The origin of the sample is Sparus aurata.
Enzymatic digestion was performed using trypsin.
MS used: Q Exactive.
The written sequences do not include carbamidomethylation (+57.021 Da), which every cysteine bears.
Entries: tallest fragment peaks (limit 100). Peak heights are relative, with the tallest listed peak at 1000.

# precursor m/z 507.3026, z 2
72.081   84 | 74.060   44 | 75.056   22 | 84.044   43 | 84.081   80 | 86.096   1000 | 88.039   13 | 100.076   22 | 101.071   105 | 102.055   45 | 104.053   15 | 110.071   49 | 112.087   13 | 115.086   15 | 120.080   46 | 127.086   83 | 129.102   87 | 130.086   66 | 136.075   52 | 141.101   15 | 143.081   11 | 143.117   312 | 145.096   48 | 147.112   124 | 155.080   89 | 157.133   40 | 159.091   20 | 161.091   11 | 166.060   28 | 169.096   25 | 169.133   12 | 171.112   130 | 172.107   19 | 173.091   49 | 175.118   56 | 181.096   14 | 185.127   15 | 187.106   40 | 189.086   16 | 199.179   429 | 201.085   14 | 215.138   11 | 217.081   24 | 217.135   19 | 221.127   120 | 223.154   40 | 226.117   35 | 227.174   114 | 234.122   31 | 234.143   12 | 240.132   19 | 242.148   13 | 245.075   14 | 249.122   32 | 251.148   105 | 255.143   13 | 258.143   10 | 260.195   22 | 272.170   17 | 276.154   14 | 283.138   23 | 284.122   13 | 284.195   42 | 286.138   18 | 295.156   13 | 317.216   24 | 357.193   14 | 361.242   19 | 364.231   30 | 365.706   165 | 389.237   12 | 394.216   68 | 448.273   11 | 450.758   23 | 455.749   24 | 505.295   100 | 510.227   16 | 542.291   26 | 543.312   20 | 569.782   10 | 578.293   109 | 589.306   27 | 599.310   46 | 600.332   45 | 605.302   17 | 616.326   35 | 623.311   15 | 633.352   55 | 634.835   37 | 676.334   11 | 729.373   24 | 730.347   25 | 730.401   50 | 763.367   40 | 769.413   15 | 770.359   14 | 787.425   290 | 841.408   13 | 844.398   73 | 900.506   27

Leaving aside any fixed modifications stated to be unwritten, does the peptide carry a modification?
No modifications to list.

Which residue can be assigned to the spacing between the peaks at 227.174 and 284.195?
The spacing comes out at 57.021. That corresponds to glycine (G), residue mass 57.021.

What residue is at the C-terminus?
K = lysine.

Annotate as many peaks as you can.
y1 147.112 | y2 260.195 | y3 361.242 | y4 448.273 | y5 505.295 | y6 633.352 | y7 730.401 | y7^2+ 365.706 | y8 787.425 | y8^2+ 394.216 | y9 900.506 | y9^2+ 450.758 | b2 227.174 | b3 284.195 | y1-18 129.102 | y1-17 130.086 | y6-17 616.326 | y7-17^2+ 357.193 | y8-18 769.413 | a2 199.179 | internal GP-28 127.086 | internal LG-28 143.117 | internal GP 155.080 | internal ST-28 161.091 | internal LG 171.112 | internal ST 189.086 | internal TI 215.138 | internal PQ 226.117 | internal GPQ 283.138 | imm. T 74.060 | imm. Q-17 84.044 | imm. K-17 84.081 | imm. L/I 86.096 | imm. Q 101.071

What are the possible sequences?
- LLGPQGSTIK, probability 99%

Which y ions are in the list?
y1, y2, y3, y4, y5, y6, y7, y8 and y9.

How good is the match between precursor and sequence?
Theoretical m/z 507.3031; mass error -1.0 ppm.

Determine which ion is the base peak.
What appears at m/z 86.096 is imm. L/I, namely the immonium ion of leucine or isoleucine.